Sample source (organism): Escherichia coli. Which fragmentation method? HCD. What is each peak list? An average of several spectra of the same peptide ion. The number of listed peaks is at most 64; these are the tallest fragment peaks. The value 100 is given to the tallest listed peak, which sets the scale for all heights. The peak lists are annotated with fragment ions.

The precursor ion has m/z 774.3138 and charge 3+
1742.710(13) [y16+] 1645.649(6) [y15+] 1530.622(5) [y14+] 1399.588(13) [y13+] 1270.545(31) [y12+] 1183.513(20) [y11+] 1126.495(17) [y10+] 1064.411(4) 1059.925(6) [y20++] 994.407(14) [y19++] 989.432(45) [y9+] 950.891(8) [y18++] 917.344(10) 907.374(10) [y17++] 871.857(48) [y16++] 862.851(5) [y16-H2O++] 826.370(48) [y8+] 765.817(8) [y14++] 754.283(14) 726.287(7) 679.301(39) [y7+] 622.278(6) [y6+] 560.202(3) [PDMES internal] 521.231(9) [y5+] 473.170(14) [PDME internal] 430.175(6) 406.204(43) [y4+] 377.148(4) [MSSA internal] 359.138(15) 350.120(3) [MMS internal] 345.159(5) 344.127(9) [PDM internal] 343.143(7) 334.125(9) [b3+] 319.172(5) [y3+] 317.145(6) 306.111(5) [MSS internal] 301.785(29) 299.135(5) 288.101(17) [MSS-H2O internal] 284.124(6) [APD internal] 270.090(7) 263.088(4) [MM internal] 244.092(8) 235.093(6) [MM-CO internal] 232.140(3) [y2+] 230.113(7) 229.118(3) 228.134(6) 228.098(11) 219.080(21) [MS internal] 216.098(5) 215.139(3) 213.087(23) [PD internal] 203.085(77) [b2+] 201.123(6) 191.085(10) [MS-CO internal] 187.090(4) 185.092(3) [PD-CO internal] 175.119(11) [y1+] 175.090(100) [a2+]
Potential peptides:
#1 AMMSSAPDMESGHYFGTDSSGR (0.99)
Modified residues: none
Elemental formula: C94H141N27O36S3
Monoisotopic mass: 2319.9195 Da
Matched intensity: 81%
Bond coverage: 20 of 21
From protein: Oligopeptide transport system permease protein OppC (oppC, P0AFH6)
Protein positions: 70-91
Organism: Escherichia coli
Order taken from the database: A1-M2